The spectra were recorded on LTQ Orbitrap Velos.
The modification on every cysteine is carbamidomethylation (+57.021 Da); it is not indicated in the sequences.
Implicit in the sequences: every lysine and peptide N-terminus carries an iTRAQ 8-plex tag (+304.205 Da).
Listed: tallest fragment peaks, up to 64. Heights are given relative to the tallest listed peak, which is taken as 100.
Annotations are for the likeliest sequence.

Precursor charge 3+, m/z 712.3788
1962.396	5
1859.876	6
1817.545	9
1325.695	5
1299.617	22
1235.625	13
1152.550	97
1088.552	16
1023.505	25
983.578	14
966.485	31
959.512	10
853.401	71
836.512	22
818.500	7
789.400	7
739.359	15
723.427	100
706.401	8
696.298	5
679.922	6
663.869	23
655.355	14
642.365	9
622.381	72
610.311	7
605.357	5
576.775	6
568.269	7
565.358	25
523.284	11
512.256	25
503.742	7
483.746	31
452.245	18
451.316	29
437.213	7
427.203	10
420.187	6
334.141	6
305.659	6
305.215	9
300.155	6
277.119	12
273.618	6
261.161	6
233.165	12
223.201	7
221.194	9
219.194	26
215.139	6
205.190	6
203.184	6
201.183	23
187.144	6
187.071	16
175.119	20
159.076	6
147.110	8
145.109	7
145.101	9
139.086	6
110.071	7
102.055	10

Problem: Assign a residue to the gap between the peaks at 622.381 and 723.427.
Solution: That is a gap of 101.046, so it matches threonine (T) (residue mass 101.048).

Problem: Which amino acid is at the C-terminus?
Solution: Lysine (K).

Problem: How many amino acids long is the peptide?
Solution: Residue count: 14.

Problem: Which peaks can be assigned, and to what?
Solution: 451.316 (y1 +K), 565.358 (y2 +N), 622.381 (y3 +G), 723.427 (y4 +T), 836.512 (y5 +L), 983.578 (y6 +F), 452.245 (b1 +M(+15.99)), 523.284 (b2 +A), 610.311 (b3 +S), 739.359 (b4 +E), 853.401 (b5 +N), 966.485 (b6 +L), 1023.505 (b7 +G), 1152.550 (b8 +E), 1299.617 (b9 +F), 605.357 (y3-NH3), 818.500 (y5-H2O), 789.400 (b5-CH4SO), 959.512 (b7-CH4SO), 1088.552 (b8-CH4SO), 1235.625 (b9-CH4SO), 159.076 (int. AS), 187.071 (int. GE), 187.144 (int. LT-CO), 215.139 (int. LT), 233.165 (int. FL-CO), 261.161 (int. FL), 277.119 (int. EF), 300.155 (int. LGE), 334.141 (int. GEF), 102.055 (immonium E), 305.215 (cleaved tag)

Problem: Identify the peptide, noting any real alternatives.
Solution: M(+15.99)ASENLGEFLTGNK (very high, 99%)

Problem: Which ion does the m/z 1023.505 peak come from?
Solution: The peak at m/z 1023.505 comes from b7, that is, the first 7 residues (MASENLG), charge 1+.